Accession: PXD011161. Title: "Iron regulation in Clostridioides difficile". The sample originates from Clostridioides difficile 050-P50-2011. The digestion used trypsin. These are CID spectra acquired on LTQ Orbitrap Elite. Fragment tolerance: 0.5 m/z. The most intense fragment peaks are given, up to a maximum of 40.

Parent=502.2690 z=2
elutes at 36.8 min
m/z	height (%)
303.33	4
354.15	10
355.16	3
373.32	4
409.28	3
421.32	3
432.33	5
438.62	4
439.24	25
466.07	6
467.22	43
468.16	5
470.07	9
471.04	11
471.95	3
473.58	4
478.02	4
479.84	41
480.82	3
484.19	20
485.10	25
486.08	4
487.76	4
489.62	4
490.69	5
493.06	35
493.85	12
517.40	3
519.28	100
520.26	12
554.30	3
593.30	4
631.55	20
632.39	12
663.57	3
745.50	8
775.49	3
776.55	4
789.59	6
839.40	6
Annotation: y3+ = 303.33, b3-H2O+ = 354.15, y7++ = 373.32, y4+ = 432.33, b4-H2O+ = 467.22, b4-H2O+ isotope = 468.16, precursor-H2O++ = 493.06, y5+ = 519.28, y5+ isotope = 520.26, b5-H2O+ = 554.30, y6+ = 632.39, y7+ = 745.50, b8-H2O+ = 839.40
Best hit: EELISEGVK
Match probability: 0.99
Elemental formula: C43H74N10O17
Monoisotopic mass: 1002.5233 Da
Mass error: +0.1 ppm
Backbone bonds with an ion: 5 of 8
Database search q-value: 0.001
Measured neutral mass: 1002.523 Da
Order not shown by the fragments: G7-K9